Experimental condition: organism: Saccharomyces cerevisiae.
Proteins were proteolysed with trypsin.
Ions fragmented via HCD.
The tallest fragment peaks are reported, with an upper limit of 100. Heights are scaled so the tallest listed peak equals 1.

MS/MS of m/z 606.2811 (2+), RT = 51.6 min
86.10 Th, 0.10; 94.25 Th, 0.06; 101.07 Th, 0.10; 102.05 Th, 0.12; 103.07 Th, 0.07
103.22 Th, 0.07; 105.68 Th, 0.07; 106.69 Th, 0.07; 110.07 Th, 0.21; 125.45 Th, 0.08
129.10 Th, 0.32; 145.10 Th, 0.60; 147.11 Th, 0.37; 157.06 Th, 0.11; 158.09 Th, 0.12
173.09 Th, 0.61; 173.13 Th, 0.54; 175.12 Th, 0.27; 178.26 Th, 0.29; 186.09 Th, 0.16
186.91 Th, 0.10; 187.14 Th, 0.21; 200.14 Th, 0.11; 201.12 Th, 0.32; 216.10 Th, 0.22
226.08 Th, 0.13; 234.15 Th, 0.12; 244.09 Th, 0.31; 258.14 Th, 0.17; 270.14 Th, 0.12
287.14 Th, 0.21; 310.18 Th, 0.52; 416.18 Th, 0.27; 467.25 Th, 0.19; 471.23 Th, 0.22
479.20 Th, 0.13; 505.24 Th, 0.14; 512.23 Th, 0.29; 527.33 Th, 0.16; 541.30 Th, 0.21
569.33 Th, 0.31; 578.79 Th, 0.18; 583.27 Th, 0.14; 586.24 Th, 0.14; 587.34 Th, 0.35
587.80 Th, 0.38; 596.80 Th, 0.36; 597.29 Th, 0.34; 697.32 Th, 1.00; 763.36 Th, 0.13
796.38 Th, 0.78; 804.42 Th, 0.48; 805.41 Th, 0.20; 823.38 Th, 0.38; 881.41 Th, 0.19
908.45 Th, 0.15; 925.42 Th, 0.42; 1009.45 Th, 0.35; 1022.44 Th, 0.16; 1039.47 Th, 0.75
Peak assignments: 102.05 (Imm-E) | 129.10 (y1-H2O) | 145.10 (a2) | 147.11 (y1) | 173.09 (b2) | 287.14 (b3) | 310.18 (y2) | 416.18 (b4) | 512.23 (y4) | 583.27 (y5) | 697.32 (y6) | 796.38 (y7) | 925.42 (y8) | 1022.44 (y9-NH3) | 1039.47 (y9)
Proposed sequence: TANEVNASDYK
P(correct): 0.99
Molecular formula: C50H78N14O21; Theoretical neutral mass: 1210.5466 Da; Precursor mass error: +0.9 ppm; Cleavages seen: 8 of 10; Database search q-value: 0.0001; Observed mass: 1210.548 Da; Order not fixed by the main ion series: T1-A2, S8-D9